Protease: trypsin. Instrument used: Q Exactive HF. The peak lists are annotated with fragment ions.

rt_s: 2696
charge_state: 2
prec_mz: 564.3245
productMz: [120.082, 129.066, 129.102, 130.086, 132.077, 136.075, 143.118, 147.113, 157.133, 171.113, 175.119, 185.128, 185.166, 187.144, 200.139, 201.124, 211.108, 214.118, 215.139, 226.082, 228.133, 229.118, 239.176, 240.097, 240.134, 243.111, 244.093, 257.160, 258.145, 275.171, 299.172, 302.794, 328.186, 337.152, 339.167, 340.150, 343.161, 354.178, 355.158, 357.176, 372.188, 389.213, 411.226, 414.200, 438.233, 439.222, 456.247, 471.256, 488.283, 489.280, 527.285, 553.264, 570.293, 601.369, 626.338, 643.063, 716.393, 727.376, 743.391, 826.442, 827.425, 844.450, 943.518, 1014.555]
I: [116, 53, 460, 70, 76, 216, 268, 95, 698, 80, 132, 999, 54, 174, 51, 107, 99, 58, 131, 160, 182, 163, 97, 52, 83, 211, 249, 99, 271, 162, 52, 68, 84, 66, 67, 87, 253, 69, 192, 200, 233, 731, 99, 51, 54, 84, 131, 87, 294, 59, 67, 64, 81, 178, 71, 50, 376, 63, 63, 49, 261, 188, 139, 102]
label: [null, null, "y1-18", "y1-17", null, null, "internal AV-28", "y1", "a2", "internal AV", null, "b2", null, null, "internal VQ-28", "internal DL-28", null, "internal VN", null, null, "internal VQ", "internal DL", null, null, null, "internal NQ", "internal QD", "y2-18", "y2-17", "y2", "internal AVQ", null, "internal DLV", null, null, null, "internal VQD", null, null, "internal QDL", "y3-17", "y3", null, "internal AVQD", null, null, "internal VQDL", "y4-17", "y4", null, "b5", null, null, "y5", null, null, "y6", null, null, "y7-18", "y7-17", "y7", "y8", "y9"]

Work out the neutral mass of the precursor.
The neutral mass is 1126.634 Da, from (m/z − 1.00728) × 2.

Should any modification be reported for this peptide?
Modifications to report: none.

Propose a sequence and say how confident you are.
IAVQDLVNQK
Reliability: very high

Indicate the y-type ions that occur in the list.
y1, y2, y3, y4, y5, y6, y7, y8 and y9.

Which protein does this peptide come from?
Hydrophobin (ALT_6773, A0AAN5YI07, Aspergillus lentulus), residues 117 to 126 (shared; other genes: 4).

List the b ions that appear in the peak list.
b2 and b5.

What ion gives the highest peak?
The ion b2 gives the peak at m/z 185.128; it corresponds to the first 2 residues (IA), charge 1+.